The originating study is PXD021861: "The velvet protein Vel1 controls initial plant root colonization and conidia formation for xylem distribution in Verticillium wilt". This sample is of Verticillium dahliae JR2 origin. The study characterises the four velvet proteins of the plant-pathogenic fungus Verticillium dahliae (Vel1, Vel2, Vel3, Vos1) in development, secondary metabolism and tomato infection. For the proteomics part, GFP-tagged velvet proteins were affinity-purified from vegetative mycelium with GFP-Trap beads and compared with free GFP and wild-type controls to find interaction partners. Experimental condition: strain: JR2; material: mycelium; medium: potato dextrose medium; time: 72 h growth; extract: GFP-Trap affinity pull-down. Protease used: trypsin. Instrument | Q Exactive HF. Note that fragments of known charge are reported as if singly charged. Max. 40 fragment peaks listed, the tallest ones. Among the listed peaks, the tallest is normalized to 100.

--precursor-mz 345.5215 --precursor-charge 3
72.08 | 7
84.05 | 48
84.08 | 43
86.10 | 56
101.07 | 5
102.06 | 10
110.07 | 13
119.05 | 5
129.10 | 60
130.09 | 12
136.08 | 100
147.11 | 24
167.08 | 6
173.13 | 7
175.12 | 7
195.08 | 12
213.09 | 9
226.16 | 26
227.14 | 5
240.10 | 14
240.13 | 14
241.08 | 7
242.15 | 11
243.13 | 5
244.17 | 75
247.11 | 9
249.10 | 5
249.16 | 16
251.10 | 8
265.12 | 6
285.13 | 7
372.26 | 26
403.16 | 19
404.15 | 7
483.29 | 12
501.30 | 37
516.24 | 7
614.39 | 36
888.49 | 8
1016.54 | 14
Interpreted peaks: 84.05: E-H2O immonium; 84.08: K-NH3 immonium; 86.10: L/I immonium; 101.07: a(1); 102.06: E immonium; 129.10: y(1)-H2O; 130.09: y(1)-NH3; 136.08: Y immonium; 147.11: y(1); 226.16: y(2)-H2O; 227.14: y(2)-NH3; 240.10: b(2)-H2O; 241.08: b(2)-NH3; 242.15: y(4)-H2O^2; 243.13: int LE; 244.17: y(2); 372.26: y(3); 403.16: b(3)-H2O; 404.15: b(3)-NH3; 483.29: y(4)-H2O; 501.30: y(4); 516.24: b(4)-H2O; 614.39: y(5); 888.49: y(7)-H2O
Peptide call: QEYLEKPK, very high
Calculated mass: 1033.5444 Da
Precursor error: -1.7 ppm
Share of listed intensity explained: 82%
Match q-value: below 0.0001
Protein's organism: Verticillium dahliae
Stretches of unproven order: Q1-Y3